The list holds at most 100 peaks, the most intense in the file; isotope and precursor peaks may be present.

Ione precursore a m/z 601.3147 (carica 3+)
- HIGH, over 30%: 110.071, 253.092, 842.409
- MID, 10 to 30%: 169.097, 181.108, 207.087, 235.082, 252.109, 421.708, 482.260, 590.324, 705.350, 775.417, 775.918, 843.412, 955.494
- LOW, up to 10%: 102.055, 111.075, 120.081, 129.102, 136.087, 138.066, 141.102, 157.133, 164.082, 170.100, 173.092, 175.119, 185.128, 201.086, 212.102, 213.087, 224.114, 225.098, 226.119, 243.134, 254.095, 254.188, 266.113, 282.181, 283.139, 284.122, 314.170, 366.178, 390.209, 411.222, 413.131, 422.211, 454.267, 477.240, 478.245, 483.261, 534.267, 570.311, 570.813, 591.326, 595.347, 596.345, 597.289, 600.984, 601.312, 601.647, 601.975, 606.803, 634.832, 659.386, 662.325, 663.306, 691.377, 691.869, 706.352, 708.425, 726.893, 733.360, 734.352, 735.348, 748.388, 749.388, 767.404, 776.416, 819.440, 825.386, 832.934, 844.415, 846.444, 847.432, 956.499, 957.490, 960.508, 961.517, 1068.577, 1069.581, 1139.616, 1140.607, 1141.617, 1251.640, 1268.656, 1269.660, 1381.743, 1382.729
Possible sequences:
1) HN(+0.98)PAIEALLHDLSSQR, 0.90
Mods: deamidation on N2
Molecular formula: C77H124N24O26
Theoretical neutral mass: 1800.9119 Da
Precursor mass error: +5.8 ppm
Explained intensity: 82%
Bond coverage: 14 of 15
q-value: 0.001
From protein: Extracellular serine/threonine protein kinase FAM20C (FAM20C, Q8IXL6)
Protein positions: 242-257
Protein's organism: Homo sapiens
Neutral mass: 1800.922 Da
Order not fixed by the main ion series: S14-Q15
Assigned peaks:
- y1, 175.119
- y3, 390.209
- y4, 477.240
- y5, 590.324
- y6, 705.350
- y7, 842.409
- y7++, 421.708
- y8, 955.494
- y9, 1068.577
- y10, 1139.616
- y10++, 570.311
- y11, 1268.656
- y11++, 634.832
- y12, 1381.743
- y12++, 691.377
- y13++, 726.893
- y14++, 775.417
- y15++, 832.934
- b2, 253.092
- b5, 534.267
- b6, 663.306
- b7, 734.352
- b8, 847.432
- b9, 960.508
- b11++, 606.803
- y7-NH3, 825.386
- y11-NH3, 1251.640
- b2-H2O, 235.082
- a2, 225.098
- a7, 706.352
- a8, 819.440
- parent+++, 601.312
- int PA-CO, 141.102
- int AI-CO, 157.133
- int PA, 169.097
- int EA-CO, 173.092
- int AI, 185.128
- int EA, 201.086
- int N(+0.98)P, 213.087
- int IE, 243.134
- int PAI, 282.181
- int N(+0.98)PA, 284.122
- int AIE, 314.170
- int LHD, 366.178
- int PAIE, 411.222
- int PAIEA, 482.260
- int PAIEAL, 595.347
- immonium E, 102.055
- immonium H, 110.071
- immonium H M+1, 111.075
- int PA M+1, 170.100
- b2 M+1, 254.095
- y7++ M+1, 422.211
- y4 M+1, 478.245
- int PAIEA M+1, 483.261
- y10++ M+1, 570.813
- y5 M+1, 591.326
- int PAIEAL M+1, 596.345
- parent+++ M+1, 601.647
- y14++ M+1, 775.918
- y14++ M+2, 776.416
- y7 M+1, 843.412
- y7 M+2, 844.415
- y8 M+1, 956.499
- b9 M+1, 961.517
- y9 M+1, 1069.581
- y11 M+1, 1269.660

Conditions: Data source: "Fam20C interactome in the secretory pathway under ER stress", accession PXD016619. The sample was prepared from Homo sapiens. Recorded for this sample: strain: HepG2; material: cells; genotype: FLAG-tagged Fam20C overexpression; extract: anti-FLAG immunoprecipitation, in-gel digest. Enzyme: trypsin. Instrument = Q Exactive; fragmentation = HCD.